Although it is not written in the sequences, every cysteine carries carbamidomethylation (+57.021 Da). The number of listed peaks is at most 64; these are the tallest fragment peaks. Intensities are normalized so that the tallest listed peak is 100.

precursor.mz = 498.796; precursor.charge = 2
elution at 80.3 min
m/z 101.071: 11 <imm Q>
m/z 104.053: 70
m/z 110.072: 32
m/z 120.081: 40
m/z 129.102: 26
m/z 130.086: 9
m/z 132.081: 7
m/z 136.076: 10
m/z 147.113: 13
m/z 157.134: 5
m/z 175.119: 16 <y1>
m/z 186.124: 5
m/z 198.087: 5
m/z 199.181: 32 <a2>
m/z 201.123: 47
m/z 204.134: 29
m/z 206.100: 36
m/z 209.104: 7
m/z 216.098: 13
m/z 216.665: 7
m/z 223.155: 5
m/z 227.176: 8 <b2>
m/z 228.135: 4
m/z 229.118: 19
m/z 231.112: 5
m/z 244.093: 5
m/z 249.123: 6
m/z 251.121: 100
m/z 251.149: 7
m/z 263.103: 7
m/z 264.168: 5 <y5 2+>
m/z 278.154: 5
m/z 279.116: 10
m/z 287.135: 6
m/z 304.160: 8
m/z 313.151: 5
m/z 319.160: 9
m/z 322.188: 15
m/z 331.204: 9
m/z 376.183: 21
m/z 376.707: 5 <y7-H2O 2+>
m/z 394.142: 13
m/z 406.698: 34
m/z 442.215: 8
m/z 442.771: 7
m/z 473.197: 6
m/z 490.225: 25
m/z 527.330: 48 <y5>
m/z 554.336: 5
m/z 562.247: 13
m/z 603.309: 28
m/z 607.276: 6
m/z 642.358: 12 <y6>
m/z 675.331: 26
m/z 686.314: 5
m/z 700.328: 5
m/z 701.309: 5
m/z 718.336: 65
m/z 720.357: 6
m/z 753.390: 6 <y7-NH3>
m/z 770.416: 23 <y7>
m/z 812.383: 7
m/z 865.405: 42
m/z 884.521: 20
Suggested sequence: LLQDPVGVR [99%]
Theoretical neutral mass: 995.5764 Da; Bonds covered: 4 of 8; Observed mass: 995.577 Da
Likely also present: MFDLNGDGK [z=2] - 147.113 (y1), 204.134 (y2), 279.116 (b2), 319.160 (y3), 376.183 (y4), 394.142 (b3), 490.225 (y5), 603.309 (y6), 718.336 (y7), 865.405 (y8)

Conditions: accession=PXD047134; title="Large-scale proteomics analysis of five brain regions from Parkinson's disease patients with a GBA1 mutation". Organism of origin: Homo sapiens. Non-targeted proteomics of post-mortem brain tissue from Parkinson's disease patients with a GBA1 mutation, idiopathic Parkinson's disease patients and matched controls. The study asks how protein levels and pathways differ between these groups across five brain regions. Experimental condition: material: brain tissue; clinical group: idiopathic Parkinson's disease. The digesting enzyme was trypsin. For these measurements the instrument was Q Exactive HF and fragmentation was done by HCD.